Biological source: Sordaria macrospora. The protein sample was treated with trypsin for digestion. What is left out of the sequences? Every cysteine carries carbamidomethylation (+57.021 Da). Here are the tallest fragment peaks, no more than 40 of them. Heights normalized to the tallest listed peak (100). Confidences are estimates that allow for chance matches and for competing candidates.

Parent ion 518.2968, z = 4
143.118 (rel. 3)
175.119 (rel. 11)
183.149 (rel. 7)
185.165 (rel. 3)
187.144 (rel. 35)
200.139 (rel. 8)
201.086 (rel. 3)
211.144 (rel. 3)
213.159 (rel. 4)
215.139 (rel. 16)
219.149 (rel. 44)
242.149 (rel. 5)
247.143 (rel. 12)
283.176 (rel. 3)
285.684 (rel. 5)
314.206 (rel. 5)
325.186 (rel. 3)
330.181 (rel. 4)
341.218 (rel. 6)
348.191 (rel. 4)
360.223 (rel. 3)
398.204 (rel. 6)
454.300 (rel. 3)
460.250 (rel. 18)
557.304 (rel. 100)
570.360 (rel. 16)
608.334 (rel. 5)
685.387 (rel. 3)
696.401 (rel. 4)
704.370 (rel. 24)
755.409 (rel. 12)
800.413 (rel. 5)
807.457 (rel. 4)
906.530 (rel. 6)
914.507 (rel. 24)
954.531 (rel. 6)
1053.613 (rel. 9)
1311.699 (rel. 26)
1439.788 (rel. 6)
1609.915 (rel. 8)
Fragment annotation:
175.119  y1 +R
460.250  y4 +GLD
557.304  y5 +P
704.370  y6 +F
914.507  y8 +PL
1311.699  y12
1439.788  y13 +K
1609.915  y15 +VA
247.143  b2 +FV
348.191  b3 +T
330.181  b3-H2O
219.149  a2
183.149  PL-CO internal
185.165  IV-CO internal
187.144  TI-CO internal
200.139  AK internal
211.144  PL internal
213.159  IV internal
215.139  TI internal
283.176  KPG internal
314.206  VTI internal
398.204  PGKD internal
608.334  PGKDPL internal
Peptide matches:
#1 FVTIVAKPGKDPLFPGLDR, probability 0.90
Formula: C98H156N24O25
Monoisotopic mass: 2069.1673 Da
Bonds covered: 10 of 18
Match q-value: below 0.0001
Source protein: C3H1-type domain-containing protein (SMACR_07830, A0A8S8ZLN4)
Residues: 572-590
Species: Sordaria macrospora
Neutral mass: 2069.158 Da